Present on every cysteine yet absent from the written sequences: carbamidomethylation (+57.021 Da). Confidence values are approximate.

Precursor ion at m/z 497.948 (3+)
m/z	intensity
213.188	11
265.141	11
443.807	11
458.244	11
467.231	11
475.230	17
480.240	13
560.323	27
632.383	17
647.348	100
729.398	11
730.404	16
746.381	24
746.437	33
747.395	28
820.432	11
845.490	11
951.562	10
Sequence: KSFVIGNVSWLGGK, 0.90
Modifications: none | Formula: C70H110N18O18 | Monoisotopic mass: 1490.8245 Da | Share of listed intensity explained: 56% | Backbone bonds with an ion: 4 of 13 | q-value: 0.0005 | Measured neutral mass: 1490.822 Da | Order taken from the database: K1-G6, W10-K14
Peak identities: {"458.244": "b9-17^2", "560.323": "y5", "632.383": "b6", "647.348": "y6", "729.398": "b7-17", "746.437": "b7", "845.490": "b8"}

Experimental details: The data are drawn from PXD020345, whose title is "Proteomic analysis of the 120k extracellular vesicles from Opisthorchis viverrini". The sample is from Opisthorchis viverrini. Recorded for this sample: material: 120k extracellular vesicles from adult worm excretory/secretory products; medium: RPMI 1640 with 1% glucose; extract: intravesicular cargo proteins (sonication release); fraction: gel slice 3. Protease: trypsin. For these measurements the instrument was TripleTOF 6600.